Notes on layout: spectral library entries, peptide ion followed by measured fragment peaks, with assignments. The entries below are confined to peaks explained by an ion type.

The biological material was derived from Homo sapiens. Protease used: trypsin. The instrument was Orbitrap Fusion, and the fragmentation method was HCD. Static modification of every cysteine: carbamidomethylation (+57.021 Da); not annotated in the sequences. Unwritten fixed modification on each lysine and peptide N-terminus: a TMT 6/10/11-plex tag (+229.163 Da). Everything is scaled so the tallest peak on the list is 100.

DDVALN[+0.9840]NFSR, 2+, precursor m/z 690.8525
120.081 / 24 "imm F" | 158.092 / 8 "y_1-NH3" | 175.119 / 37 "y_1" | 230.170 / 55 "intact tag" | 245.124 / 13 "y_2-NH3" |
345.197 / 23 "b_1" | 460.224 / 63 "b_2" | 523.262 / 100 "y_4" | 559.294 / 18 "b_3" | 630.330 / 43 "b_4" |
681.846 / 23 "p-H2O²⁺" | 682.348 / 31 "p-H2O²⁺ 13C" | 743.415 / 29 "b_5" | 822.410 / 19 "y_7" | 858.441 / 98 "b_6" |
921.480 / 42 "y_8" | 972.485 / 36 "b_7" | 1036.507 / 31 "y_9" | 1119.557 / 11 "b_8"
Estimated probability: 99%